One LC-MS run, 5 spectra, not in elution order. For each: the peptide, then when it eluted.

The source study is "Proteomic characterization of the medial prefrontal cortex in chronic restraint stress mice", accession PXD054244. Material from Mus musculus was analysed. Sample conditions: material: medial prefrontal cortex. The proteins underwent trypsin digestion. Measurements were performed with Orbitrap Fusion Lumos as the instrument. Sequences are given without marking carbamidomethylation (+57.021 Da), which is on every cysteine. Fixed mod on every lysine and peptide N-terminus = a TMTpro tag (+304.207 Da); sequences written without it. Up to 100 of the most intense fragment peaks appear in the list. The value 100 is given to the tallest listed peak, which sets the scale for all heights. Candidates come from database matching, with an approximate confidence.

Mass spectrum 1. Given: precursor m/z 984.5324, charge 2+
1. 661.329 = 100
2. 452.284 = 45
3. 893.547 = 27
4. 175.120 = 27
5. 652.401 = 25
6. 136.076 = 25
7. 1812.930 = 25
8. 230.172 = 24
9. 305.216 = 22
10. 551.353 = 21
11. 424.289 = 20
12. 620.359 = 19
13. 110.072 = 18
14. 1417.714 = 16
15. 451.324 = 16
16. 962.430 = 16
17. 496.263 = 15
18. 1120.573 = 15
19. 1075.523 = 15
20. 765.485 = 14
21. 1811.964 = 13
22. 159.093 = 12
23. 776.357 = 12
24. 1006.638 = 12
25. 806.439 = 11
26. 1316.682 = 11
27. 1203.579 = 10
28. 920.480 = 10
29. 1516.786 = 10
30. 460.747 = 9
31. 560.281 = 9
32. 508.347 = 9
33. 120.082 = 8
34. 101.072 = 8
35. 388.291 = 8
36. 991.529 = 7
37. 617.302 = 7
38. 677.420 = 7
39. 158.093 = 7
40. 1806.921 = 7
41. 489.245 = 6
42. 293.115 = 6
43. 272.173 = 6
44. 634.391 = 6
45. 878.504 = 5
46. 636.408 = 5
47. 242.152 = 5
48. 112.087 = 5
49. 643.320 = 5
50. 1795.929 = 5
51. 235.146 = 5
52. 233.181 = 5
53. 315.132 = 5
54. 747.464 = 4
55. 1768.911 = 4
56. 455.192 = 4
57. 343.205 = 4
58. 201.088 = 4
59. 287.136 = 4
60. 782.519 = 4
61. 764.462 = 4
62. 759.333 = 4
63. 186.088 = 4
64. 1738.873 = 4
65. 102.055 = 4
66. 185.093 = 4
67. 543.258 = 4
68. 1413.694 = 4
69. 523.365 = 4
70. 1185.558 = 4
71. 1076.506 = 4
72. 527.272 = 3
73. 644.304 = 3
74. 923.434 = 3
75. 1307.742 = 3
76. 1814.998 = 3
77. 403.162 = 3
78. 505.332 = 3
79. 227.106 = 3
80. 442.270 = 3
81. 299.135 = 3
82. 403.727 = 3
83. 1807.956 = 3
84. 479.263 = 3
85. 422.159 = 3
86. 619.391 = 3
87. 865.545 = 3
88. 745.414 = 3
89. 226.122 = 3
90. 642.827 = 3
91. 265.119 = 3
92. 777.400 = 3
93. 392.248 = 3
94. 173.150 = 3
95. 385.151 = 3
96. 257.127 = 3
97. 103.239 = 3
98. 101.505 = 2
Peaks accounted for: {"immonium Q": 101.072, "immonium E": 102.055, "immonium R-17": 112.087, "immonium F": 120.082, "y1-17": 158.093, "immonium W": 159.093, "y1": 175.120, "internal GQ": 186.088, "internal LQ": 242.152, "internal AGQ": 257.127, "y2-17": 287.136, "cleaved tag": 305.216, "internal GQE": 315.132, "internal WDT-18": 385.151, "internal WDT": 403.162, "a1": 424.289, "internal VTLQ": 442.270, "b1": 452.284, "y4": 489.245, "y5-17": 543.258, "b2": 551.353, "y5": 560.281, "b3-18": 634.391, "y6-18": 643.320, "y6-17": 644.304, "b3": 652.401, "y6": 661.329, "y7-17": 759.333, "b4": 765.485, "y7": 776.357, "a5": 865.545, "b5": 893.547, "y8": 962.430, "b6": 1006.638, "y9": 1075.523, "y10": 1203.579, "b8": 1307.742, "y12": 1417.714, "y13": 1516.786}
Peptide matches:
  FVTLQIWDTAGQER [99%]
Another precursor seems to contribute: SLDWNAEYEVYVVAENQQGK (3+), giving y1 451.324, b2 505.332, y2 508.347, b3 620.359, y4 764.462, b4 806.439, y5 878.504, b5 920.480
Elution time: 54.2 minutes

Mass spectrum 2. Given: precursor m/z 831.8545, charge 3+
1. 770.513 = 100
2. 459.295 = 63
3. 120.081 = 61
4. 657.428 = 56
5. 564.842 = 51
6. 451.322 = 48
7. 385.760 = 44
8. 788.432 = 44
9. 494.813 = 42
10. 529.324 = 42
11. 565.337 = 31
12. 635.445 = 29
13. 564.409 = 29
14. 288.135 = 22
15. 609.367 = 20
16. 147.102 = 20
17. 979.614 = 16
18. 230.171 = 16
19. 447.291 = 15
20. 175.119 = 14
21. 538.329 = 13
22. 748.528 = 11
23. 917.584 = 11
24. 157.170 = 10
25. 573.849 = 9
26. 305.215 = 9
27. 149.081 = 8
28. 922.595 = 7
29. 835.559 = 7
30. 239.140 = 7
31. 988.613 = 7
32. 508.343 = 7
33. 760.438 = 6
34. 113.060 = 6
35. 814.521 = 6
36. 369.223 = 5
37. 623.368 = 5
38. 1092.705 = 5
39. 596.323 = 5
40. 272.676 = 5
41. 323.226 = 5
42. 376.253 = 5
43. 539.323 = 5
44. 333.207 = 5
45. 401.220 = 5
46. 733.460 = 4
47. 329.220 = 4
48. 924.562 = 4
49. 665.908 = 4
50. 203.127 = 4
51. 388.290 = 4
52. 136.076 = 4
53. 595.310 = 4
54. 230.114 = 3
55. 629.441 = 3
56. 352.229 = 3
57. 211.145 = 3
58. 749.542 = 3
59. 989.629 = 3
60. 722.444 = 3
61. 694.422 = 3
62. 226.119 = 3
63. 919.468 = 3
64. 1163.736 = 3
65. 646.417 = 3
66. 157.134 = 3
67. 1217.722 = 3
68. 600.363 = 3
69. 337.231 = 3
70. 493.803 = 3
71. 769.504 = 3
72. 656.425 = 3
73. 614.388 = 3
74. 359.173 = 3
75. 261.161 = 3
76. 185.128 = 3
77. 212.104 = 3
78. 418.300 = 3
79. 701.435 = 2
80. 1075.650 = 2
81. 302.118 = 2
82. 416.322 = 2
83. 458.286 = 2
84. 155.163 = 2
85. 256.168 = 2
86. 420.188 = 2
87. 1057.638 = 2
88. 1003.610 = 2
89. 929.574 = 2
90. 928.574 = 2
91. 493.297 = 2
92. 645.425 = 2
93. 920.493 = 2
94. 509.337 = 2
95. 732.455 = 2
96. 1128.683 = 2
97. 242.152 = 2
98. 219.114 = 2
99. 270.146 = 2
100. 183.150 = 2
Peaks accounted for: {"immonium F": 120.081, "internal AL-28": 157.134, "internal PI-28": 183.150, "internal AL": 185.128, "internal PI": 211.145, "internal ASA-18": 212.104, "internal FA": 219.114, "internal ASA": 230.114, "internal ALG": 242.152, "internal AAL": 256.168, "internal LF": 261.161, "cleaved tag": 305.215, "b1": 376.253, "b2": 447.291, "y1": 451.322, "y2": 564.409, "y3": 635.445, "b4": 657.428, "y12-17^2": 701.435, "y4": 748.528, "b5": 770.513, "y5": 835.559, "b6": 917.584, "y6": 922.595, "y7": 979.614, "b7": 988.613, "b8-18": 1057.638, "b8": 1075.650, "y8": 1092.705, "b9-18": 1128.683, "y9": 1163.736, "b10": 1217.722}
Peptide matches:
  AAPILFASAALALGSSLALK [99%]
Elution time: 61.4 minutes

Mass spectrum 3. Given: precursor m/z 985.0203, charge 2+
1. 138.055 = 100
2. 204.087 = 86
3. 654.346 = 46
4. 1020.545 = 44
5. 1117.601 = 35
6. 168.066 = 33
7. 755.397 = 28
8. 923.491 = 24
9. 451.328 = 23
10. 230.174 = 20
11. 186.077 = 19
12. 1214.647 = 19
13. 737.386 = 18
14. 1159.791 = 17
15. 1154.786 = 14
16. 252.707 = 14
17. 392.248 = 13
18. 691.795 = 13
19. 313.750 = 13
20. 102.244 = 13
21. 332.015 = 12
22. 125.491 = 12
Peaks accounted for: {"b1": 392.248, "y1": 451.328, "b3": 654.346, "b4-18": 737.386, "b4": 755.397, "y5": 923.491, "y6": 1020.545, "y7": 1117.601, "y8": 1214.647}
Peptide matches:
  SFDTPPPPMDEK [99%]
Elution time: 36.4 minutes

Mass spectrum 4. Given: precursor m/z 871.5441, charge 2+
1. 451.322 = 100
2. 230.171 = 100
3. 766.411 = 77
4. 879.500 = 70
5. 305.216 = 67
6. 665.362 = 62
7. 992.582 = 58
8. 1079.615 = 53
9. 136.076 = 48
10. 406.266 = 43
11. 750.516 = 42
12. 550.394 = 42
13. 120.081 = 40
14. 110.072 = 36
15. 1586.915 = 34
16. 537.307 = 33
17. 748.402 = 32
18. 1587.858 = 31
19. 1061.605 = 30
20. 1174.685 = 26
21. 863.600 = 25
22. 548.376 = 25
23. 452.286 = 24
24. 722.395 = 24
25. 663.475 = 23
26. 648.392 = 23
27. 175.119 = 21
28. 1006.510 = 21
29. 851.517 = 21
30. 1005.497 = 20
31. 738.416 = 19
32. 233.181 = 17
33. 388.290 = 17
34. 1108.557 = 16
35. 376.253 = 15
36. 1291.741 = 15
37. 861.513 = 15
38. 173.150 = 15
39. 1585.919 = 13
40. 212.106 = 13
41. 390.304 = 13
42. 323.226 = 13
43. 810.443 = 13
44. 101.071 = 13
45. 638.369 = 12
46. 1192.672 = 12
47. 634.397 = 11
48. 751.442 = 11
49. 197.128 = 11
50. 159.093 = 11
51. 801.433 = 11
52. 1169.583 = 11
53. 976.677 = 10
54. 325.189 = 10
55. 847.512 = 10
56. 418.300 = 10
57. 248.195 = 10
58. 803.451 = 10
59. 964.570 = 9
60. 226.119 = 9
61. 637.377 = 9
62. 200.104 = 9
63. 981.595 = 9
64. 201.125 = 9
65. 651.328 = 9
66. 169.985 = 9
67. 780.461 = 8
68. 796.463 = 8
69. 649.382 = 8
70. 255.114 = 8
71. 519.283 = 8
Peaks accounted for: {"immonium Q": 101.071, "internal LS": 201.125, "cleaved tag": 305.216, "b1": 406.266, "y1": 451.322, "b2": 537.307, "y2": 550.394, "a3": 637.377, "y3": 663.475, "b3": 665.362, "a4": 738.416, "b4-18": 748.402, "y4": 750.516, "b4": 766.411, "y5": 863.600, "b5": 879.500, "y6": 976.677, "b6": 992.582, "b7-18": 1061.605, "b7": 1079.615, "b8-18": 1174.685}
Peptide matches:
  TMQTLLSLVK [99%]
Elution time: 57.9 minutes

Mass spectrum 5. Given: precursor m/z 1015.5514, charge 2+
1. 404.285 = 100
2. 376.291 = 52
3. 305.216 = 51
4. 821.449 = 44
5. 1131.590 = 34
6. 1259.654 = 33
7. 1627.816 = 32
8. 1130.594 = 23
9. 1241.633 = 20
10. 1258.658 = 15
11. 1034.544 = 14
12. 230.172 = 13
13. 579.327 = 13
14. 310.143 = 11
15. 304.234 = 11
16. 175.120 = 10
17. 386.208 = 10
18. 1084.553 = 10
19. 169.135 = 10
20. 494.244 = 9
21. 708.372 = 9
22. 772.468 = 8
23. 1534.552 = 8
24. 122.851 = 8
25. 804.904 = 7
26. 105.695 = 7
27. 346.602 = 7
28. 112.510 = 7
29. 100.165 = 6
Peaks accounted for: {"y1": 175.120, "cleaved tag": 305.216, "internal PPD": 310.143, "a1": 376.291, "b1": 404.285, "y4": 579.327, "y5": 708.372, "y14-18^2": 804.904, "y6": 821.449, "y9": 1130.594, "y10-17": 1241.633, "y10": 1258.658}
Peptide matches:
  VPVGDQPPDIEYQIR [99%]
Elution time: 40.5 minutes